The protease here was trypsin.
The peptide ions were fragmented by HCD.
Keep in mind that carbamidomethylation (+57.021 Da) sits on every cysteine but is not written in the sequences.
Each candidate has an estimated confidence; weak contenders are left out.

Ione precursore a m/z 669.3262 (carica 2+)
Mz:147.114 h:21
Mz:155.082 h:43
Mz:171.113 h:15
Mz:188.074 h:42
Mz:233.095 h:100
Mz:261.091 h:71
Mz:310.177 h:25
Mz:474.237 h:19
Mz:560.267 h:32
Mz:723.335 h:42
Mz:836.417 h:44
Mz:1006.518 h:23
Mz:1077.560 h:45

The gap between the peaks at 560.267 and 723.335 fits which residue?
Difference 163.068, in line with tyrosine (Y) (residue mass 163.063).

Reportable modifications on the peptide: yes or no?
No.

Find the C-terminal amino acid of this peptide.
Lysine (K)

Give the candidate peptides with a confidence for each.
MEAGIIYSYYK
ID confidence: firm, 99%

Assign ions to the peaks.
[(147.114, "y1"), (171.113, "internal-GI"), (233.095, "a2"), (261.091, "b2"), (310.177, "y2"), (560.267, "y4"), (723.335, "y5"), (836.417, "y6"), (1006.518, "y8"), (1077.560, "y9")]

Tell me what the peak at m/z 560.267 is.
m/z 560.267 is identified as y4, representing the last 4 residues (SYYK), charge 1+.

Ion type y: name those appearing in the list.
y1, y2, y4, y5, y6, y8 and y9.

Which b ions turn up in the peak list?
b2.

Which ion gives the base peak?
The ion observed at m/z 233.095 is a2. It represents the first 2 residues (ME), charge 1+, minus CO.